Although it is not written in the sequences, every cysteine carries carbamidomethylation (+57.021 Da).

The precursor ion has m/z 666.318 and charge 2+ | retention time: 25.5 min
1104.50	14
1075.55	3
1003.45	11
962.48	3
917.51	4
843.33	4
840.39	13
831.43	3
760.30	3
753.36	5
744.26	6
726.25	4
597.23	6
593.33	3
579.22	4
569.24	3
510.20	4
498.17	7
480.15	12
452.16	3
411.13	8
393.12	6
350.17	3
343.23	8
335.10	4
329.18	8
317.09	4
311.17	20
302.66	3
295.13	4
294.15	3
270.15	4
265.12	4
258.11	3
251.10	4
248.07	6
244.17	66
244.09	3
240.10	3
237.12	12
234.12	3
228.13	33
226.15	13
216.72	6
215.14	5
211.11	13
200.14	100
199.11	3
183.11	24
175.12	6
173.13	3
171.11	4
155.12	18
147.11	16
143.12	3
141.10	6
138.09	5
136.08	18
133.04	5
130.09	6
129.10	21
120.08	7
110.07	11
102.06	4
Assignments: 147.11 (y1), 244.17 (y2), 343.23 (y3), 593.33 (y5), 753.36 (y6), 840.39 (y7), 1003.45 (y8), 1104.50 (y9), 228.13 (b2), 329.18 (b3), 129.10 (y1-H2O), 130.09 (y1-NH3), 226.15 (y2-H2O), 211.11 (b2-NH3), 311.17 (b3-H2O), 200.14 (a2), 215.14 (internal-LT), 237.12 (internal-TY-CO), 248.07 (internal-SC), 251.10 (internal-YS), 265.12 (internal-TY), 317.09 (internal-SCS-H2O), 335.10 (internal-SCS), 350.17 (internal-SYV), 393.12 (internal-YSC-H2O), 411.13 (internal-YSC), 498.17 (internal-YSCS), 510.20 (internal-CSYV), 133.04 (imm(C(cam))), 136.08 (imm(Y))
Top hit: NLTYSCSYVPK (prob. 0.99)
Modified residues: only the fixed ones; Elemental formula: C59H90N14O19S; Protein's organism: Echinococcus multilocularis; Residues whose order the peaks leave open: N1-L2, S7-Y8

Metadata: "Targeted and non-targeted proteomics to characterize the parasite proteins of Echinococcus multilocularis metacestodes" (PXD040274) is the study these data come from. Sample source (organism): Echinococcus multilocularis. Experimental condition: material: metacestode vesicle tissue; method: nanoLC C18, Q Exactive, data-dependent label-free. Protein digestion was performed with trypsin. Which fragmentation method? HCD.